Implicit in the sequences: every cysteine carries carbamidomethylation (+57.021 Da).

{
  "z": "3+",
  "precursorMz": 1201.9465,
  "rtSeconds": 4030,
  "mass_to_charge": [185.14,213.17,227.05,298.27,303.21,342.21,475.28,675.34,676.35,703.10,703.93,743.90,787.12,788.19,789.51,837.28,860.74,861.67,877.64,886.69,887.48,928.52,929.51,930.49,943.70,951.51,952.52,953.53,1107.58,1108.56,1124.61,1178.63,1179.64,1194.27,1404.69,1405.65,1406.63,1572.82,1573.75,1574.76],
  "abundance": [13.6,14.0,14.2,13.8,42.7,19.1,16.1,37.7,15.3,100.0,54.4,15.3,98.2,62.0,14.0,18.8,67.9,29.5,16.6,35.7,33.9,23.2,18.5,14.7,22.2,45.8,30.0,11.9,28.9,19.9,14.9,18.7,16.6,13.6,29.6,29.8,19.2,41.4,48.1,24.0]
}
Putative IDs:
#1 VLEVDSERPVTCTLDGLFPAPEAGVYLSLGDQR, 90%
Monoisotopic mass: 3602.7927 Da
Explained intensity: 66%
Backbone bonds with an ion: 15 of 32
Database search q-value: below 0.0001
Source protein: Intercellular adhesion molecule 5 (Icam5, Q60625)
Protein positions: 238-270
Species: Mus musculus
What each peak is: 303.21 = y2+; 475.28 = y4+; 675.34 = y6+; 951.51 = y8+; 1107.58 = y10+; 1178.63 = y11+; 1404.69 = y13+; 703.10 = y13++; 1572.82 = y15+; 787.12 = y15++; 860.74 = y16++; 213.17 = b2+; 342.21 = b3+; 928.52 = b8+; 1124.61 = b10+; 743.90 = b13++; 886.69 = b16++; 877.64 = b16-H2O++; 185.14 = a2+; 676.35 = y6+ isotope; 952.52 = y8+ isotope; 1108.56 = y10+ isotope; 1179.64 = y11+ isotope; 1405.65 = y13+ isotope

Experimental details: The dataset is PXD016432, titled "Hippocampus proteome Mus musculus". Sample from Mus musculus. Cleavage enzyme: trypsin. Instrument: Orbitrap Fusion ETD, HCD. Fragments were measured at unit resolution, so match them within 0.5 m/z.